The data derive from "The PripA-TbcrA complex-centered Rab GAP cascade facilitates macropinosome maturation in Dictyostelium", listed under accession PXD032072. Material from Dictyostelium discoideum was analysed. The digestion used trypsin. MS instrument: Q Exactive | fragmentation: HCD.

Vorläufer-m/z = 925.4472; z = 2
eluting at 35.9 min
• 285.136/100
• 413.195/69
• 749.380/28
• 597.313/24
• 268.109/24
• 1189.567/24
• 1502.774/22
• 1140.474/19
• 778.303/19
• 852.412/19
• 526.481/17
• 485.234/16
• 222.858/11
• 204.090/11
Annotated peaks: 749.380 is y7, 1140.474 is y10 +EM[+15.9949]D, 285.136 is b2 +FH, 413.195 is b3 +Q, 597.313 is b5 +AL, 1189.567 is y11-CH4SO, 485.234 is b8-NH3++
Proposed sequence: FHQALLEM[+15.9949]DSVESATR
Conf.: 0.90
Precursor error: +6.6 ppm | Share of listed intensity explained: 70% | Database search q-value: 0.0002 | Observed mass: 1848.880 Da